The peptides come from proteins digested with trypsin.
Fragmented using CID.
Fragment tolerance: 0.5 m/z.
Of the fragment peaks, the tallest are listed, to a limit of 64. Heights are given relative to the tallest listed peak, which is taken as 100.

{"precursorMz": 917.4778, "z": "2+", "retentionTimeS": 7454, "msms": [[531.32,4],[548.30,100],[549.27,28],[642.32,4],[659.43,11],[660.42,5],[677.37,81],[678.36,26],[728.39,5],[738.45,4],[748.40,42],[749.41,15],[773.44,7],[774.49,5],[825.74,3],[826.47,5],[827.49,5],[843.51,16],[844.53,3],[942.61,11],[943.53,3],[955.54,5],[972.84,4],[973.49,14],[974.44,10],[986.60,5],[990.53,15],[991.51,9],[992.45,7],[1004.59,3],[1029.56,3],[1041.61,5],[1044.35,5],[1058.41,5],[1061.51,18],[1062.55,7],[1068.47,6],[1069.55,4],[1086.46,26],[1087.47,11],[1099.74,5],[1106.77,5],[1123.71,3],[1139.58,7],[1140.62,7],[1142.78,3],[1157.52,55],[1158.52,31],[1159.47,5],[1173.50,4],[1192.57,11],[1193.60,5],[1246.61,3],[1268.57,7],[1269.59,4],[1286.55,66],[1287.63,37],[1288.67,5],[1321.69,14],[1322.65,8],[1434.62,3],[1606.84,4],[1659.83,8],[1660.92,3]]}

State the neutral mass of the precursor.
From (m/z − 1.00728) × 2 we get 1832.941 Da.

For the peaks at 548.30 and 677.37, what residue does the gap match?
It works out to 129.07, which fits glutamate (E) (residue mass 129.04).

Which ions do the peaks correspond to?
548.30 y4; 549.27 y4 M+1; 642.32 b6; 659.43 y5-H2O; 677.37 y5; 678.36 y5 M+1; 748.40 y6; 749.41 y6 M+1; 773.44 b7; 826.47 b8-H2O; 827.49 b8-NH3; 843.51 y7-H2O; 955.54 b9-H2O; 973.49 b9; 974.44 b9 M+1; 990.53 y8; 991.51 y8 M+1; 1061.51 y9; 1062.55 y9 M+1; 1068.47 b10-H2O; 1086.46 b10; 1087.47 b10 M+1; 1139.58 b11-H2O; 1157.52 b11; 1158.52 b11 M+1; 1192.57 y10; 1193.60 y10 M+1; 1268.57 b12-H2O; 1286.55 b12; 1287.63 b12 M+1; 1321.69 y11; 1322.65 y11 M+1; 1434.62 y12; 1606.84 y14; 1659.83 b15; 1660.92 b15 M+1

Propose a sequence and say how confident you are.
VQTAIEMAEIAEPYIR (almost certain, 99%)